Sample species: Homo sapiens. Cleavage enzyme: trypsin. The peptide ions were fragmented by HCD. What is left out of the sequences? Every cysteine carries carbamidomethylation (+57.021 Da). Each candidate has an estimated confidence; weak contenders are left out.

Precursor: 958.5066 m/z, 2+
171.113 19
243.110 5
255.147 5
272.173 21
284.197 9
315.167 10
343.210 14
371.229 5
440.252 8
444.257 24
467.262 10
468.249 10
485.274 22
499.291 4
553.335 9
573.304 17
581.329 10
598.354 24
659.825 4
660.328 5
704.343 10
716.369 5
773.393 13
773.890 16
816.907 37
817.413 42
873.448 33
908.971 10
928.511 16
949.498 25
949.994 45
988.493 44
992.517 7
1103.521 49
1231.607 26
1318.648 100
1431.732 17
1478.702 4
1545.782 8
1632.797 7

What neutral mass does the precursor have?
Mass (neutral) 1914.999 Da, computed as (m/z − 1.00728) × 2.

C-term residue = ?
Arginine (R).

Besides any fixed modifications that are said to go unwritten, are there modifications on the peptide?
No reportable modification.

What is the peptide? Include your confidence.
VALSNISKDGNLMETAPR, almost certain

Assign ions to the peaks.
y(2) (272.173), y(3) (343.210), y(4) (444.257), y(5) (573.304), y(6) (704.343), y(9) (988.493), y(10) (1103.521), y(11) (1231.607), y(12) (1318.648), y(12)^2 (659.825), y(13) (1431.732), y(13)^2 (716.369), y(14) (1545.782), y(14)^2 (773.393), y(15) (1632.797), y(15)^2 (816.907), y(16)^2 (873.448), y(17)^2 (908.971), b(2) (171.113), b(3) (284.197), b(4) (371.229), b(5) (485.274), b(6) (598.354), b(9) (928.511), y(2)-NH3 (255.147), b(5)-H2O (467.262), b(5)-NH3 (468.249), b(6)-NH3 (581.329), precursor-H2O^2 (949.498), precursor-NH3^2 (949.994), LSN internal (315.167), y(12)^2 iso1 (660.328), y(14)^2 iso1 (773.890), y(15)^2 iso1 (817.413)

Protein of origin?
Protein cordon-bleu (COBL, O75128), residues 613 to 630.

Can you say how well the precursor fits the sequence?
The computed m/z is 958.4989; the error is therefore +8.0 ppm.